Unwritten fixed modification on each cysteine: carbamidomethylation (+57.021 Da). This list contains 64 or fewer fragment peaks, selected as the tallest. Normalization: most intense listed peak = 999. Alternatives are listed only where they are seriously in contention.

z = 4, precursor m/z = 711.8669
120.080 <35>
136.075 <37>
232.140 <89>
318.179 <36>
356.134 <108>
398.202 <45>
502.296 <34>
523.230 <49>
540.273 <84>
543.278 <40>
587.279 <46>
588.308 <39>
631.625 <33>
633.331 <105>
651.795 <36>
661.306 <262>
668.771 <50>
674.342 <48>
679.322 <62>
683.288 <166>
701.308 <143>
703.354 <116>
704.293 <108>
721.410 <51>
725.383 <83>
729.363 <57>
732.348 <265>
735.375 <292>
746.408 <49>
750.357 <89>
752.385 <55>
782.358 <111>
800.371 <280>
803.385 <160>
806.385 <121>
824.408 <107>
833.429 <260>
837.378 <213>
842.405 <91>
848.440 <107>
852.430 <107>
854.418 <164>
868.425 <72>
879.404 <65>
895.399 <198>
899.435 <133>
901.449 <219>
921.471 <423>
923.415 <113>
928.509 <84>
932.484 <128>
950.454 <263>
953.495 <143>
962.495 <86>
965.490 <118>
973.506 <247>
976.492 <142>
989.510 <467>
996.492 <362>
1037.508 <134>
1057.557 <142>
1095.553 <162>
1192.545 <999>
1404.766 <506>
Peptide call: HW[Dioxidation]PFTVVSGPGDKPLIQVEYKGETK - possible, 40%; else none of these - possible, 60%
Explained peaks: 120.080 is immonium F, 136.075 is immonium Y, 356.134 is b2, 398.202 is int(PGDK), 683.288 is b5-H2O, 701.308 is b5, 725.383 is y6, 782.358 is b6-H2O, 800.371 is b6, 854.418 is y7, 899.435 is b7, 921.471 is y17-NH3++, 953.495 is y8, 973.506 is y18++, 1404.766 is y12

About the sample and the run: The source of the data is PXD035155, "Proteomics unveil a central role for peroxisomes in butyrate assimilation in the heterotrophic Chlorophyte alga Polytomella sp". Biological source: Polytomella sp. SAG 198.80. The sample: strain: SAG 198.80; material: cells; medium: HBP medium with butyrate (1 gC/L); time: exponential growth phase. The protease used was trypsin. Mass spectrometer used: Q Exactive HF.